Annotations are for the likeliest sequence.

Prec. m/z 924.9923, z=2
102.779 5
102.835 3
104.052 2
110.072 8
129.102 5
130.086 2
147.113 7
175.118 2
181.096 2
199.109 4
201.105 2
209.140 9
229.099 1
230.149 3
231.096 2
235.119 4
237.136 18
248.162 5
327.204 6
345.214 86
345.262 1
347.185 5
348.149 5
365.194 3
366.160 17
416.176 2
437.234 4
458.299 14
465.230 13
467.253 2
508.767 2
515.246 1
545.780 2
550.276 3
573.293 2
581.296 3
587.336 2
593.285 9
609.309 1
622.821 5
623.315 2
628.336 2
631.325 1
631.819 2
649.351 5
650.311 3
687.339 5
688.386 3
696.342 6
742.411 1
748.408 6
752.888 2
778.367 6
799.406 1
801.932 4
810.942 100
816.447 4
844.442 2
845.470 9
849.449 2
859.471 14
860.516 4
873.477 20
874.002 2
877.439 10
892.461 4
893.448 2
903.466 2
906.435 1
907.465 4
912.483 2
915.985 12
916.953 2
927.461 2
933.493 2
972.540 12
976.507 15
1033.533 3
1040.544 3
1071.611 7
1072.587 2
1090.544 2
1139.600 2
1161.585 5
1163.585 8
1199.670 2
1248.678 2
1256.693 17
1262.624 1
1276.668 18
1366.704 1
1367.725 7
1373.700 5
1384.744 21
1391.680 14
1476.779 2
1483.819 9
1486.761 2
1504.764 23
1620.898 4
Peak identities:
* 147.113 = y_1
* 248.162 = y_2
* 345.214 = y_3
* 458.299 = y_4
* 587.336 = y_5
* 688.386 = y_6
* 816.447 = y_8
* 873.477 = y_9
* 437.234 = y_9^2
* 972.540 = y_10
* 1071.611 = y_11
* 1199.670 = y_12
* 1256.693 = y_13
* 1384.744 = y_14
* 1483.819 = y_15
* 742.411 = y_15^2
* 1620.898 = y_16
* 810.942 = y_16^2
* 859.471 = y_17^2
* 229.099 = b_2
* 366.160 = b_3
* 465.230 = b_4
* 593.285 = b_5
* 650.311 = b_6
* 778.367 = b_7
* 877.439 = b_8
* 976.507 = b_9
* 1033.533 = b_10
* 1090.544 = b_11
* 545.780 = b_11^2
* 1161.585 = b_12
* 581.296 = b_12^2
* 1262.624 = b_13
* 631.819 = b_13^2
* 1391.680 = b_14
* 696.342 = b_14^2
* 1504.764 = b_15
* 752.888 = b_15^2
* 129.102 = y_1-H2O
* 130.086 = y_1-NH3
* 230.149 = y_2-H2O
* 327.204 = y_3-H2O
* 1367.725 = y_14-NH3
* 801.932 = y_16-H2O^2
* 348.149 = b_3-H2O
* 622.821 = b_13-H2O^2
* 623.315 = b_13-NH3^2
* 687.339 = b_14-H2O^2
* 1486.761 = b_15-H2O
* 201.105 = a_2
* 849.449 = a_8
* 915.985 = prec-H2O^2
* 181.096 = PT-H2O internal
* 199.109 = PT internal
* 209.140 = HV-CO internal
* 231.096 = TE internal
* 235.119 = PH internal
* 237.136 = HV internal
* 365.194 = HVQ internal
* 104.052 = immonium M
* 110.072 = immonium H
Top candidate: MPHVQGQVVGGATEIPTK
Conf.: confident
Formula: C80H133N23O25S
Error: +7.4 ppm
Share of listed intensity explained: 82%
Backbone bonds with an ion: 17 of 17
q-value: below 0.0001
Protein match: Periplasmic [NiFe] hydrogenase large subunit (hysA, Q72AS3)
Organism: Nitratidesulfovibrio vulgaris

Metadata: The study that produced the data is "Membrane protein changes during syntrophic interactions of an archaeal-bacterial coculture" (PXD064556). The study covers Nitratidesulfovibrio vulgaris str. Hildenborough and Methanococcus maripaludis S2. Sample conditions: material: whole cells; medium: CCMA medium, anaerobic, 37 °C; time: stationary phase. The digesting enzyme was trypsin. Spectra from Orbitrap Exploris 480, fragmentation method HCD.